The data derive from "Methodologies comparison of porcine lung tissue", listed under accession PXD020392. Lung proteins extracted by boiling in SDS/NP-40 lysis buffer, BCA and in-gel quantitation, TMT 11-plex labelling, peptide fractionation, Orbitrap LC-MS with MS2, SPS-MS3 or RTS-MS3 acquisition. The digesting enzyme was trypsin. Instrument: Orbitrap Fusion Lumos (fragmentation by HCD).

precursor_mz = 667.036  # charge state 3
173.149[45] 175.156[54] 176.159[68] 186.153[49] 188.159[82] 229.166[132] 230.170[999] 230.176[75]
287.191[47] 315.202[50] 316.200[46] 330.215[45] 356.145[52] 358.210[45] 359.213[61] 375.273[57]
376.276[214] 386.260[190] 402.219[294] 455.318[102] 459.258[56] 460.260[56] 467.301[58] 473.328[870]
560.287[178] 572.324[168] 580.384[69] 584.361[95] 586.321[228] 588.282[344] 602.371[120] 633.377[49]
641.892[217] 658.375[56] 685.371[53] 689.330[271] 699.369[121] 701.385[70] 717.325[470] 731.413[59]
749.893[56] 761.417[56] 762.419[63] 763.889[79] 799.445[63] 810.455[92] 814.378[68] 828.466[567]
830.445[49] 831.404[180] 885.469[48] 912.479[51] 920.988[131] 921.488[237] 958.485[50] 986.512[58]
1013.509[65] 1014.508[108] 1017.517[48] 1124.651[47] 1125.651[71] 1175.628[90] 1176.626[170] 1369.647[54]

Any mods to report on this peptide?
The answer is yes: a TMT 6/10/11-plex tag on the N-terminus, deamidation on N2, a TMT 6/10/11-plex tag on K7 and a TMT 6/10/11-plex tag on K12.

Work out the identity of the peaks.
{"y1 +K(+229.16)": 376.276, "y2 +P": 473.328, "y3 +E": 602.371, "y4 +E": 731.413, "y5 +P": 828.466, "y7(2+) +PK(+229.16)": 641.892, "y10(2+) +GEE": 799.445, "b1 +(+229.16)-G": 287.191, "b2 +N(+0.98)": 402.219, "b4 +GE": 588.282, "b5 +E": 717.325, "b6 +P": 814.378, "b7(2+) +K(+229.16)": 586.321, "b9(2+) +PE": 699.369, "b10(2+) +E": 763.889, "y2-H2O": 455.318, "y3-H2O": 584.361, "y5-H2O": 810.455, "y7-NH3(2+)": 633.377, "y9-NH3(2+)": 762.419, "a4": 560.287, "a5": 689.330, "int EEP": 356.145, "whole tag": 230.170}

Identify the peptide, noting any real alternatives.
1) (+229.16)-GN(+0.98)GEEPK(+229.16)PEEPK(+229.16), probability 99%

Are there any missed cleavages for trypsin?
The peptide contains none.